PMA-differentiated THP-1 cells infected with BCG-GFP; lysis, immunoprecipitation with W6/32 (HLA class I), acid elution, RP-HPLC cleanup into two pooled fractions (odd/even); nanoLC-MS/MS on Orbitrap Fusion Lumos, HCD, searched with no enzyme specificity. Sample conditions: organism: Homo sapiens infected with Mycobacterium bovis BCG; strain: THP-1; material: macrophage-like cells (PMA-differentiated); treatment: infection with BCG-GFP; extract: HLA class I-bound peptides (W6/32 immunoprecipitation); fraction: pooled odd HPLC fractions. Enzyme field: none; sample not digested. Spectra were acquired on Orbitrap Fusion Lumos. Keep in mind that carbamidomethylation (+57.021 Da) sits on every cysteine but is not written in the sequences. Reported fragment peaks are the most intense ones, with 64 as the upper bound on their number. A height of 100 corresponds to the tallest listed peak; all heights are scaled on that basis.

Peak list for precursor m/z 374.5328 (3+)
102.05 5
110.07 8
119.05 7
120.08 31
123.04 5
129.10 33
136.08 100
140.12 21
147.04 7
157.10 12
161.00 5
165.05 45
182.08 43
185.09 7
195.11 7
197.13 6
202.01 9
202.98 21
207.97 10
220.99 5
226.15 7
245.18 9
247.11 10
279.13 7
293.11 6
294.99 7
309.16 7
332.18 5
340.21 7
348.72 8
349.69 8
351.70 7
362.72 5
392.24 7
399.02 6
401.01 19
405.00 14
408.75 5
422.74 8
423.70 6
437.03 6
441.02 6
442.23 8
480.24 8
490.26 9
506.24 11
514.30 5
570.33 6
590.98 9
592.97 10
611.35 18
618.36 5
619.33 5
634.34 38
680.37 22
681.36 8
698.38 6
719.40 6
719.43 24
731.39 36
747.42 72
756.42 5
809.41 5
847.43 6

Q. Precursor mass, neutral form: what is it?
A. M = (m/z − 1.00728) × 3 = 1120.577 Da.

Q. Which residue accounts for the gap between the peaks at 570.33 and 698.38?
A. The gap equals 128.05 and corresponds to glutamine (Q), which has a residue mass of 128.06.

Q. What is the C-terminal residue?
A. Tyrosine, Y.

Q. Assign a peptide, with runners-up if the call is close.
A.
- SPKEKQLEY - near certain

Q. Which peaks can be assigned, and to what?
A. immonium E 102.05 | immonium Y 136.08 | b(3)++ 157.10 | y(1)+ 182.08 | b(2)+ 185.09 | y(2)-H2O+ 293.11 | y(5)-NH3++ 332.18 | b(6)++ 349.69 | b(4)+ 442.23 | internal KEKQ 514.30 | b(5)+ 570.33 | internal PKEKQ 611.35 | y(5)+ 680.37 | b(6)-NH3+ 681.36 | b(6)+ 698.38 | y(6)+ 809.41

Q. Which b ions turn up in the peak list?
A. b2, b3, b4, b5 and b6.